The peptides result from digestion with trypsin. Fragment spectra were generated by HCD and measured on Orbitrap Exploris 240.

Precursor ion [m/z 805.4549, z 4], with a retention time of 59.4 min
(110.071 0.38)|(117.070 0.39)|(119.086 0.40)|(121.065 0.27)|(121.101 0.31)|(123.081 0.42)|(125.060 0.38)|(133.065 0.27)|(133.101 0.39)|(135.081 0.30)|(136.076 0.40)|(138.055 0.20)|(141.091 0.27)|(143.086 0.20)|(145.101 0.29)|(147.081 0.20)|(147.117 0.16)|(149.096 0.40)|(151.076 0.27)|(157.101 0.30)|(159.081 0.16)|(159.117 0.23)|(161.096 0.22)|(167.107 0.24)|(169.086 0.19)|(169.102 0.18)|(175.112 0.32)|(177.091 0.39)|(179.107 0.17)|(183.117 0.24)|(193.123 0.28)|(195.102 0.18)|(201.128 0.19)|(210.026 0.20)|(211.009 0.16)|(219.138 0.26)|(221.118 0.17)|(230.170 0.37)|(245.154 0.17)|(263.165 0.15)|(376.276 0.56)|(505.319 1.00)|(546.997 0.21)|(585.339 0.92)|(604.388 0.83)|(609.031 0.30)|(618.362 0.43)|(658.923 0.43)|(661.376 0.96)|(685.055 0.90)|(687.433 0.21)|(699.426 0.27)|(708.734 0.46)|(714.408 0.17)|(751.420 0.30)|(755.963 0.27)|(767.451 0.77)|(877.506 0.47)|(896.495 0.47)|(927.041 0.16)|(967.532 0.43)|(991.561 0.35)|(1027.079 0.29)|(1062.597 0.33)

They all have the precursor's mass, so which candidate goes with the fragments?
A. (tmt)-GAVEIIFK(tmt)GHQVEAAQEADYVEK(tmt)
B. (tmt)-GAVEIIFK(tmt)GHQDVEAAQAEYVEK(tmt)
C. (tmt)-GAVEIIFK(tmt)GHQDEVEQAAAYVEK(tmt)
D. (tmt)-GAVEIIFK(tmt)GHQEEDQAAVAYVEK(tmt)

Answer: B ((tmt)-GAVEIIFK(tmt)GHQDVEAAQAEYVEK(tmt)). Totals of matched b and y ions: 9 for A, 22 for B, 13 for C and 9 for D.

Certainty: 0.99
Interpreted peaks:
505.319 y2
661.376 b14(3+)
585.339 b12(3+)
685.055 b15(3+)
604.388 y3
767.451 y4
376.276 y1
877.506 b12(2+)
896.495 y5
708.734 b16(3+)
967.532 y6
658.923 b8(2+)
618.362 b13(3+)
136.076 Y immonium
110.071 H immonium
230.170 tag ion
991.561 b14(2+)
1062.597 b16(2+)
751.420 b17(3+)
1027.079 b15(2+)
755.963 b10(2+)
699.426 b5
546.997 b11(3+)
687.433 b9(2+)
927.041 b13(2+)